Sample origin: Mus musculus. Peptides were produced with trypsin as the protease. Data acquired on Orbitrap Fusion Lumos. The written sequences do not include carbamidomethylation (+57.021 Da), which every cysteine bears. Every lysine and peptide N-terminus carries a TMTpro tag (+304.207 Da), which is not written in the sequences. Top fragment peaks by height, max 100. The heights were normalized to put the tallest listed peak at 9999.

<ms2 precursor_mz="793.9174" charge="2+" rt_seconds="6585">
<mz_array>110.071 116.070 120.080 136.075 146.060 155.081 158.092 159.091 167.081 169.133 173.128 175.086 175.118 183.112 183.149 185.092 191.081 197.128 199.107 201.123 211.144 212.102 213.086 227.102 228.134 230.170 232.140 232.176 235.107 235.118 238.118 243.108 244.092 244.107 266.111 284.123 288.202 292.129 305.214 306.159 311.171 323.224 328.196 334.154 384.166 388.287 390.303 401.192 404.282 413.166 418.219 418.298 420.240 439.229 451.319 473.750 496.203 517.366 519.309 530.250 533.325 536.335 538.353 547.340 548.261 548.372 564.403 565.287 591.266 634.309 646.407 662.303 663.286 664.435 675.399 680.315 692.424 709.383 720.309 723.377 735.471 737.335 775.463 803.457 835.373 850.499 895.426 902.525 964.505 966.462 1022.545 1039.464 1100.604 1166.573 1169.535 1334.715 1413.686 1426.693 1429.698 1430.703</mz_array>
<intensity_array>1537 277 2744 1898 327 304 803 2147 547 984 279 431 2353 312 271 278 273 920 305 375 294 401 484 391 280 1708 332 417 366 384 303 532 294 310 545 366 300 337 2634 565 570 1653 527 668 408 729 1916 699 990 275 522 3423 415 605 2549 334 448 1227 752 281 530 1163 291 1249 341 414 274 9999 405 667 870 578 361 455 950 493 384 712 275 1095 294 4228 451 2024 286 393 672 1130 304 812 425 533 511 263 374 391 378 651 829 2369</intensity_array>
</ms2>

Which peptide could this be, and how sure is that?
IVFADGN(deam)FWGR [0.99]

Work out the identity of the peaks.
F immonium 120.080 | y1-17 158.092 | W immonium 159.091 | y1 175.118 | y2 232.140 | int(ADG) 244.092 | intact tag 305.214 | a1 390.303 | y3-17 401.192 | y3 418.219 | b1 418.298 | b2 517.366 | y4-17 548.261 | y4 565.287 | y5-17 663.286 | b3 664.435 | y5 680.315 | y6-17 720.309 | b4 735.471 | y6 737.335 | b5 850.499 | b7 1022.545 | y10 1169.535

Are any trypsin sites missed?
Zero.